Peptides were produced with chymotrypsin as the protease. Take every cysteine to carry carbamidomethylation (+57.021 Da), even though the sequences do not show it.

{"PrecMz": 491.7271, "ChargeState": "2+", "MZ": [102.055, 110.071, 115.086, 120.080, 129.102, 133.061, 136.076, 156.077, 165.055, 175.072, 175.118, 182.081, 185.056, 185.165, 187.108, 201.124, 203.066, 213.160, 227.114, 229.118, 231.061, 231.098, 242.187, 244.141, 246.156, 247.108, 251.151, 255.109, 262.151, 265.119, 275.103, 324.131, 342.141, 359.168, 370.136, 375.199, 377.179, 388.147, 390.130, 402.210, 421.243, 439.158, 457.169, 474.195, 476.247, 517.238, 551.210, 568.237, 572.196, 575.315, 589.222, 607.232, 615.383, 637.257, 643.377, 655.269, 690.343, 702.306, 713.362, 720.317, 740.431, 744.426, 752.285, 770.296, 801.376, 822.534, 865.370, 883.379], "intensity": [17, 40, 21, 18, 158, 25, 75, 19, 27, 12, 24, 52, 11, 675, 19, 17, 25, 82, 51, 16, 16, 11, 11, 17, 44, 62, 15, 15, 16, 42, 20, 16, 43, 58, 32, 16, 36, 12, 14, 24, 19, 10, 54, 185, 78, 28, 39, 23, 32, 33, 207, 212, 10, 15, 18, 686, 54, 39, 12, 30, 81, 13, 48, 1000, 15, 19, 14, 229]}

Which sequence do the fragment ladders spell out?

The neutral mass calculated from the precursor m/z 491.7271 and charge 2+ is 981.440 Da.

The y series goes from the C-terminus, and its starting value is water plus a proton (19.018):
y1 182.081: +163.063 = Y
y? 568.237: +386.156 = an unresolved gap
y? 655.269: +87.032 = S
y? 770.296: +115.027 = D
y? 883.379: +113.083 = L/I
Delta mass, final y ion to intact peptide (MH+): 99.07 = V

b-ion ladder, read starting at the N-terminus, from a single proton (1.007):
b2 213.160: +212.153 = a gap that could be L/I + V
b? 801.376: +588.216 = an unresolved gap
From the final b ion to the whole peptide (MH+ minus water): 163.06 = Y

That gives VLDS[gap 386.156]Y; these steps do not settle the rest. L = Leu or Ile.

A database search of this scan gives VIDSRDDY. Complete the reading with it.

- RDD: calculated 386.155, observed 386.156
Peptide mass: 981.440 Da (calculated).

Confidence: 99%
Fragment matches:
770.296	y6
655.269	y5
185.165	a2
883.379	y7
474.195	int. DSRD
213.160	b2
136.076	imm(Y)
359.168	int. DSR
182.081	y1
752.285	y6-H2O
551.210	y4-NH3
203.066	int. DS
568.237	y4
201.124	int. ID-CO
244.141	int. SR
229.118	int. ID
231.061	int. DD
801.376	b7
637.257	y5-H2O
865.370	y7-H2O
175.072	int. DS-CO
185.056	int. DS-H2O